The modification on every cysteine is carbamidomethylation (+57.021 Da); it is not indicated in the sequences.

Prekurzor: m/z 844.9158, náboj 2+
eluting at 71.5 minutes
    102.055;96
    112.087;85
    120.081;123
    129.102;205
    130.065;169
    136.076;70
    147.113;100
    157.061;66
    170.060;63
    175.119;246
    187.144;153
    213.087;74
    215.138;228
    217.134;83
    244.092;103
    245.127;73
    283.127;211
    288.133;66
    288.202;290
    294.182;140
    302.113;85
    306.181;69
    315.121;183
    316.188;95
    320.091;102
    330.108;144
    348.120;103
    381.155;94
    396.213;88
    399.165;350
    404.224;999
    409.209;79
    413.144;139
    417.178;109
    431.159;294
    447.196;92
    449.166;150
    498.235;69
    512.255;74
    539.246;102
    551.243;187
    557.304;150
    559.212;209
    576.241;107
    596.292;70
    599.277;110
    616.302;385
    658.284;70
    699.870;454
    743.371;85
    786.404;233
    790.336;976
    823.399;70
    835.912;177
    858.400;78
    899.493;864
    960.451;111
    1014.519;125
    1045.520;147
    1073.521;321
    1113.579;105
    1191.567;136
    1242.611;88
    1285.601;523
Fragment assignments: 404.224: y4 | 790.336: b6 | 899.493: y9 | 1285.601: b11 | 699.870: y13++ | 616.302: y6 | 1073.521: b9 | 175.119: y1 | 786.404: y8 | 559.212: b4-NH3 | 835.912: p-H2O++ | 557.304: y11++ | 1014.519: y10 | 120.081: imm. F | 960.451: b8 | 599.277: y6-NH3 | 576.241: b4 | 1113.579: y11 | 102.055: imm. E | 447.196: b3 | 1242.611: y12 | 112.087: imm. R-NH3 | 213.087: internal PD | 658.284: b5-NH3
Rank 1: [Formyl]-FDREVDIGIPDATGR
Conf.: favoured
Precursor neutral mass: 1687.817 Da

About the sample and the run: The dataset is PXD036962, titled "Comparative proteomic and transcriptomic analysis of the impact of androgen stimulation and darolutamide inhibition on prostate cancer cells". The sample is from Homo sapiens. Sample conditions: strain: VCaP; material: prostate cancer cell line. The peptides come from proteins digested with trypsin. How were the spectra acquired? On Q Exactive Plus, using HCD.